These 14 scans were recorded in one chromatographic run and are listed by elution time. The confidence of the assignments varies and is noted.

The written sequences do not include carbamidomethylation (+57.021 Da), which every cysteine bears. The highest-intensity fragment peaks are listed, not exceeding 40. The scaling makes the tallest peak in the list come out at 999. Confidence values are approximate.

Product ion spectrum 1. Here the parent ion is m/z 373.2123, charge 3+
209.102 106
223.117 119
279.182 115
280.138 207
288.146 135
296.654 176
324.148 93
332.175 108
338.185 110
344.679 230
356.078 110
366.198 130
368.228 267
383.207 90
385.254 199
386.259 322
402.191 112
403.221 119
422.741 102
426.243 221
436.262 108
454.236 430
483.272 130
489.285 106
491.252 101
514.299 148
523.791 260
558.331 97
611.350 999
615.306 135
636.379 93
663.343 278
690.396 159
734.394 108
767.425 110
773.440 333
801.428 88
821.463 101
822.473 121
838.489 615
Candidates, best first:
1) AAHARPEPLR - 99%
Formula: C48H80N18O13
Theoretical neutral mass: 1116.6152 Da
Mass error: -0.1 ppm
Explained intensity: 37%
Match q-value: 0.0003
Order not shown by the fragments: A2-H3, A4-R5, P8-R10
Fragment annotation:
280.14,b3
368.23,y3-NH3
385.25,y3
514.30,y4
523.79,y9^2+
611.35,y5
821.46,y7-NH3
838.49,y7

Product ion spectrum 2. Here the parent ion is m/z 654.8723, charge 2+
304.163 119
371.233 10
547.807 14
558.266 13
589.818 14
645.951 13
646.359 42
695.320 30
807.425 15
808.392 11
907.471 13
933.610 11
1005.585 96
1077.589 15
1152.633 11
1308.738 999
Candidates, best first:
1) LTGLVIHRDER - 60%
Fragment annotation:
304.16,y2
547.81,y9^2+
558.27,y4-NH3
589.82,y10-NH3^2+
646.36,parent-NH3^2+
695.32,y5-NH3
807.43,y6-H2O
808.39,y6-NH3
907.47,y7-NH3
1005.59,b9
1077.59,y9-NH3
1308.74,parent

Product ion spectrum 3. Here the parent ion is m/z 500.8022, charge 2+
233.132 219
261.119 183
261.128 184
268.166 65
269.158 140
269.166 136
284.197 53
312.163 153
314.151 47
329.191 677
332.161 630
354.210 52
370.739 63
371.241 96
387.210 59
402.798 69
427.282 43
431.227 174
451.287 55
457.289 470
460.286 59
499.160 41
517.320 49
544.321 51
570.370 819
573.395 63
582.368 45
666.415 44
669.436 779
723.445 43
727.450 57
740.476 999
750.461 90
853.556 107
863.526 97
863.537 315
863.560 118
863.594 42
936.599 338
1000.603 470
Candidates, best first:
1) M(ox)LAVLKPGR - 99%
Formula: C44H81N13O11S
Theoretical neutral mass: 999.5899 Da
Mass error: -0.1 ppm
Explained intensity: 68%
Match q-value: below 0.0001
Order not shown by the fragments: P7-R9
Fragment annotation:
233.13,a2
261.13,b2
268.17,b3-CH4SO
284.20,int. LAV
312.16,y3-NH3
314.15,b3-H2O
329.19,y3
332.16,b3
370.74,y7^2+
427.28,y8^2+
431.23,b4
457.29,y4
544.32,b5
570.37,y5
669.44,y6
723.45,y7-NH3
740.48,y7
853.56,y8

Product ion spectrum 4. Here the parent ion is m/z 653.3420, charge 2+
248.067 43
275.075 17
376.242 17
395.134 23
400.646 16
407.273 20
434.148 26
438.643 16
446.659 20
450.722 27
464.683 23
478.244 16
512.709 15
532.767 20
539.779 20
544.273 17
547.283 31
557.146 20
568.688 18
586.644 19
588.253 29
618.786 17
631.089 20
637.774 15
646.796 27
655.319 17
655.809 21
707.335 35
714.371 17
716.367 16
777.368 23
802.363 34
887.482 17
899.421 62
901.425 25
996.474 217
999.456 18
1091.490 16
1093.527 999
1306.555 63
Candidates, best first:
1) LVPPPADSAAPDR - 90%
Formula: C57H92N16O19
Theoretical neutral mass: 1304.6725 Da
Mass error: -2.3 ppm
Explained intensity: 62%
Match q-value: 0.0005
Order not shown by the fragments: L1-V2, A6-R13
Fragment annotation:
802.36,y8
899.42,y9
996.47,y10
1093.53,y11

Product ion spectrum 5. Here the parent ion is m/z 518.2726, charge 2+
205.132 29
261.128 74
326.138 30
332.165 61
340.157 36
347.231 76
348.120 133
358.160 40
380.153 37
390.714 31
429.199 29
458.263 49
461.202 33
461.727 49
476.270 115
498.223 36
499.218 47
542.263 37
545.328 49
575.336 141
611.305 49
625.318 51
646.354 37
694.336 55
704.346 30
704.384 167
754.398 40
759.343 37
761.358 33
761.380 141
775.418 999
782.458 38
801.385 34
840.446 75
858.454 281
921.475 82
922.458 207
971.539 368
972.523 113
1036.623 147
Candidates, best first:
1) LM(ox)AEVESLK - 99%
Formula: C44H78N10O16S
Theoretical neutral mass: 1034.5318 Da
Mass error: -1.1 ppm
Explained intensity: 62%
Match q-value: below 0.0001
Order not shown by the fragments: S7-K9
Fragment annotation:
261.13,b2
332.17,b3
347.23,y3
348.12,int. M(ox)AE
358.16,int. EVE
429.20,int. AEVE
458.26,y4-H2O
461.20,b4
461.73,y8^2+
476.27,y4
542.26,b5-H2O
575.34,y5
625.32,b6-CH4SO
704.38,y6
775.42,y7
858.45,y8-CH4SO
922.46,y8

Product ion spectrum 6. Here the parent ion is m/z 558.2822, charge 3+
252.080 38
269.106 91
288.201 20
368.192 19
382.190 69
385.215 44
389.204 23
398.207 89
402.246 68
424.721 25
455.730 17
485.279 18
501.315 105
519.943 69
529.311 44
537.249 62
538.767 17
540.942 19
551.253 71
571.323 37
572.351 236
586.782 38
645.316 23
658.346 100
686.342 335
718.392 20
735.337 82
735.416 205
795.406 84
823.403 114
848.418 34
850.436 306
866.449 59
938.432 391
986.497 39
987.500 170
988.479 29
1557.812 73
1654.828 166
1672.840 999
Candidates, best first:
1) DRLTAEHDYAVNLR - 99%
Formula: C71H113N23O24
Theoretical neutral mass: 1671.8329 Da
Mass error: -4.8 ppm
Explained intensity: 75%
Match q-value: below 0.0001
Order not shown by the fragments: R2-L3, T4-E6, L13-R14
Fragment annotation:
288.20,y2
368.19,b3-NH3
385.22,b3
402.25,y3
501.32,y4
519.94,y13^3+
551.25,b9^2+
572.35,y5
686.34,b6
718.39,y6-NH3
735.42,y6
795.41,a7
823.40,b7
850.44,y7
938.43,b8
987.50,y8
1557.81,y13
1672.84,parent

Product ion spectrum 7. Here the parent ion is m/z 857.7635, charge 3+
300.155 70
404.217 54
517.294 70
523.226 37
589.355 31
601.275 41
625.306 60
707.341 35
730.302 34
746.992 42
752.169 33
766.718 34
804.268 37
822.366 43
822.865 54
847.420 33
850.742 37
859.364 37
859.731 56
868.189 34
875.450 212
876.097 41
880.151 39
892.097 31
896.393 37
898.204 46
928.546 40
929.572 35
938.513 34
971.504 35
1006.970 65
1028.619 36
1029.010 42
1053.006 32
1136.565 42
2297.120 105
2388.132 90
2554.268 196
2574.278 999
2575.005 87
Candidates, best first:
1) ALDLGCHEGYPGHHVLNALLEQK - 90%
Formula: C113H175N33O34S
Theoretical neutral mass: 2570.2700 Da
Mass error: -0.5 ppm
Explained intensity: 18%
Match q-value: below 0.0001
Order not shown by the fragments: A1-D3, L4-C6, H7-E8, G9-V15, L16-L19, Q22-K23
Fragment annotation:
300.16,b3
404.22,y3
517.29,y4
822.37,b15^2+
822.87,b15^2+ isotope
896.39,b8
928.55,y8
971.50,y17^2+
1136.57,y20^2+
2297.12,b21

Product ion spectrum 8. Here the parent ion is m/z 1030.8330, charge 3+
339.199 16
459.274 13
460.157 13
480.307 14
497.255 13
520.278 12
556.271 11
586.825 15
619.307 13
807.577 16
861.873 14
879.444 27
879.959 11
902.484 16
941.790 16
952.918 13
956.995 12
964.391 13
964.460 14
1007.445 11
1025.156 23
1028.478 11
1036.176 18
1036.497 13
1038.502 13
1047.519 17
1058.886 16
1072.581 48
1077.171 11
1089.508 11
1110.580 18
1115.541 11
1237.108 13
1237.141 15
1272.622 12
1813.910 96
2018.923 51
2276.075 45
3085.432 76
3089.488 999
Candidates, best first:
1) ISAFEANCDGLVGPTHSYVGLSPGNLASTR - 60%
Fragment annotation:
619.31,b6
902.48,y9
957.00,y19^2+
1025.16,parent-NH3^3+
1072.58,y11
1813.91,y18
2018.92,b19
2276.08,b22

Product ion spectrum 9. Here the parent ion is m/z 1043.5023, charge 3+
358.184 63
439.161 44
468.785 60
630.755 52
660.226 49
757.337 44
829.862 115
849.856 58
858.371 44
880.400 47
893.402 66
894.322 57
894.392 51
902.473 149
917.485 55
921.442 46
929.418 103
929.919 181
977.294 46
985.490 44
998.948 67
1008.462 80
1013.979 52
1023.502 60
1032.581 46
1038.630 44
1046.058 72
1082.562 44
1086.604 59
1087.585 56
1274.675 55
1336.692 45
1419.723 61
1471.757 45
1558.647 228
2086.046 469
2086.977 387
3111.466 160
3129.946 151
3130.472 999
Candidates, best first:
1) YEDHDAYGAHTLGQVGAAWALNDNATVLR - 90%
Formula: C137H202N40O45
Theoretical neutral mass: 3127.4748 Da
Mass error: +3.3 ppm
Explained intensity: 15%
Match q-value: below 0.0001
Order not shown by the fragments: Y1-D5, A6-Y7, G8-T11, L12-Q14, G16-A17, A18-W19, A20-L21, N22-R29
Fragment annotation:
630.76,b11^2+
660.23,b5
893.40,b17^2+
894.32,b7
902.47,y8
1086.60,y10
1471.76,y14
1558.65,b14

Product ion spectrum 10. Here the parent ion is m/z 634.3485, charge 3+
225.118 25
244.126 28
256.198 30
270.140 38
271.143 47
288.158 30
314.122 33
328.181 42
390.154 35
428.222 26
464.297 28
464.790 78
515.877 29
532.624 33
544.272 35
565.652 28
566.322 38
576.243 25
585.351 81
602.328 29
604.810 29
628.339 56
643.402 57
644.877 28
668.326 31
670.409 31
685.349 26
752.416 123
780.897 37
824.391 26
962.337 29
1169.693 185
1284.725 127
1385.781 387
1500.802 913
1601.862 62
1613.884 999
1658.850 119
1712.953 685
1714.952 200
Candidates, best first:
1) STVLDTDIEQIELLRR - 90%
Formula: C81H141N23O29
Theoretical neutral mass: 1900.0266 Da
Mass error: -1.5 ppm
Explained intensity: 72%
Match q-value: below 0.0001
Order not shown by the fragments: S1-T2, I8-E9, Q10-R16
Fragment annotation:
270.14,b3-H2O
288.16,b3
464.30,y7^2+
585.35,y9^2+
628.34,parent-H2O^3+
1169.69,y9
1284.73,y10
1385.78,y11
1500.80,y12
1613.88,y13
1712.95,y14

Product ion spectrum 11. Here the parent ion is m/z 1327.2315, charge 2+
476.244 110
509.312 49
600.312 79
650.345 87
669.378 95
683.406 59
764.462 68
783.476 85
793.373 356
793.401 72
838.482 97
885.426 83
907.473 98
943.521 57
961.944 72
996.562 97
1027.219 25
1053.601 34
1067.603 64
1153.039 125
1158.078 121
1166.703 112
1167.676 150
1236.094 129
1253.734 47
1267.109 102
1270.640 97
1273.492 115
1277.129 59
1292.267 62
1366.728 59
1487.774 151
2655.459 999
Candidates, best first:
1) IIATVGQVDVAVSPAVGGIIPGYETAR - 90%
Formula: C119H197N31O37
Theoretical neutral mass: 2652.4487 Da
Mass error: -0.1 ppm
Explained intensity: 23%
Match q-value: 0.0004
Order not shown by the fragments: I1-Q7, V8-V10, S13-I20, P21-Y23, E24-R27
Fragment annotation:
476.24,y4
683.41,b7
764.46,b8-H2O
793.37,y7
996.56,b10
1067.60,b11
1487.77,y15

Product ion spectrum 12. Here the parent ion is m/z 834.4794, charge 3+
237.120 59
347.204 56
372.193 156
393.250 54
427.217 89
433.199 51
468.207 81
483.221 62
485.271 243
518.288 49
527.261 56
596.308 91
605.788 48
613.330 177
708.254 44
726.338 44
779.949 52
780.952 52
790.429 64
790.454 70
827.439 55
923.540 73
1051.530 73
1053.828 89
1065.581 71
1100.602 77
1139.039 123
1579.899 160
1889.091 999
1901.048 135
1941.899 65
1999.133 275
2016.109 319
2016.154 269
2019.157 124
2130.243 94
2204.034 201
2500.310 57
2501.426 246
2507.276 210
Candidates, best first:
1) SVGQIQPLVGLSQSALSQHLAVLR - 60%
Fragment annotation:
372.19,b4
485.27,b5
596.31,b6-NH3
613.33,b6
790.45,y15^2+
923.54,y8
1579.90,y15
1889.09,y18
1999.13,y19-H2O
2130.24,y20
2501.43,parent

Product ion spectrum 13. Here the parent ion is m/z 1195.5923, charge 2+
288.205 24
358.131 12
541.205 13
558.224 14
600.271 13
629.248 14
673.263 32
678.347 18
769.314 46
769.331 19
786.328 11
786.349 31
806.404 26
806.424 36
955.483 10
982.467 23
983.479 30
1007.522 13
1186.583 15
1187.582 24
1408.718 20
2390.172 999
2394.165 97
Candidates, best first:
1) WEGNADLPVPAYATVGAAGFDLR - 90%
Formula: C109H160N28O33
Theoretical neutral mass: 2389.1703 Da
Mass error: -0.1 ppm
Explained intensity: 18%
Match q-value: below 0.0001
Order not shown by the fragments: W1-A5, P8-V9, P10-V15, G16-A17, A18-D21, L22-R23
Fragment annotation:
288.21,y2
541.21,b5-NH3
558.22,b5
673.26,b6
678.35,y6
769.31,b7-NH3
786.35,b7
806.42,y8
982.47,b9
1186.58,parent-H2O^2+
1408.72,y14

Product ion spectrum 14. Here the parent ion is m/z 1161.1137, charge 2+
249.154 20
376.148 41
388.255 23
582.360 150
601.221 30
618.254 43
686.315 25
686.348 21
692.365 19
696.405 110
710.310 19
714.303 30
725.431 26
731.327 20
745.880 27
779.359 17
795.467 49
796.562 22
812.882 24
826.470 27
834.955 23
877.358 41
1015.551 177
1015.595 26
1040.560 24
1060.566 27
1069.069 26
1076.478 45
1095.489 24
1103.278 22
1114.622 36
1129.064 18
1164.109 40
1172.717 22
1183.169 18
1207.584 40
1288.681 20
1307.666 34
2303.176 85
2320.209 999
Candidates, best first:
1) ANGPDYIYSLLVGYVNPPAGLK - 90%
Formula: C109H165N25O31
Theoretical neutral mass: 2320.2103 Da
Mass error: +1.1 ppm
Explained intensity: 32%
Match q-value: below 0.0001
Order not shown by the fragments: A1-Y6, Y8-L11, G13-Y14, A19-K22
Fragment annotation:
376.15,int. PDY
388.26,y4
582.36,y6
601.22,b6-NH3
618.25,b6
696.41,y7
714.30,b7-NH3
731.33,b7
795.47,y8
877.36,b8-NH3
1015.55,y10
1114.62,y11
1207.58,b11
1288.68,b12-H2O

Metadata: Species sampled: Caulobacter vibrioides NA1000. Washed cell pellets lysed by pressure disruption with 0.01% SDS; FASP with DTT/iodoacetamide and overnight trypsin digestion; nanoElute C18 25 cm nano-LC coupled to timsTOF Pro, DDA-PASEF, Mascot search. Experimental condition: strain: NA1000; material: whole cells. Digestion was done with trypsin. Data acquired on timsTOF Pro.